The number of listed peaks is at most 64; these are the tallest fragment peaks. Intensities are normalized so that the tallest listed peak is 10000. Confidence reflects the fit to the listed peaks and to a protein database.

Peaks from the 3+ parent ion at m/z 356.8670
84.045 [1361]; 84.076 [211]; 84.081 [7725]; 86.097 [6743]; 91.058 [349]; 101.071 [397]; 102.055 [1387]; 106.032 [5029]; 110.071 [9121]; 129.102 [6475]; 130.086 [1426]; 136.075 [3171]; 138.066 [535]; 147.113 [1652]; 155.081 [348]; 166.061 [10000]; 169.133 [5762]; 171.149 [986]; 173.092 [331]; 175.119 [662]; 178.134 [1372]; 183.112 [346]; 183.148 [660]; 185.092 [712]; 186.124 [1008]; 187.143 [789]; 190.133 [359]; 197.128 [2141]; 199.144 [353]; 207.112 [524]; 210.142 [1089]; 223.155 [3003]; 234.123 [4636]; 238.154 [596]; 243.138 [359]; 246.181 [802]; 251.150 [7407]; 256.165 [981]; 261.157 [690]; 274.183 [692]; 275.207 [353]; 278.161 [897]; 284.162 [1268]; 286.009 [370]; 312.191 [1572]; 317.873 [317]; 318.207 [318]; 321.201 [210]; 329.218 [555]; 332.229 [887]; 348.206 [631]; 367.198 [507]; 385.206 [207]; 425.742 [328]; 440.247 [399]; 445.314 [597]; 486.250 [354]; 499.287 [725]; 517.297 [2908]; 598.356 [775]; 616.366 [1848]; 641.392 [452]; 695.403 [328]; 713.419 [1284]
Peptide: KKTYQC(+57.02)IK (prob. 40%)
Neutral mass: 1067.579 Da
Peaks accounted for: immonium Q-NH3 (84.045), immonium K-NH3 (84.081), immonium L/I (86.097), immonium Q (101.071), b2 2+ (129.102), y1-NH3 (130.086), immonium Y (136.075), y1 (147.113), b4 2+ (261.157)

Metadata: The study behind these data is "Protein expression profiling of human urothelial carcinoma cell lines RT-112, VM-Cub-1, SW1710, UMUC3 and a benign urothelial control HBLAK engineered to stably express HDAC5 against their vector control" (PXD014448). The sample is from Homo sapiens. Sample conditions: strain: VM-CUB-1; material: cultured cells; genotype: empty vector control; health: urothelial carcinoma; medium: DMEM GlutaMAX with 10% fetal calf serum. Digestion of the proteins employed trypsin. Spectra were acquired by HCD fragmentation; the instrument was Q Exactive.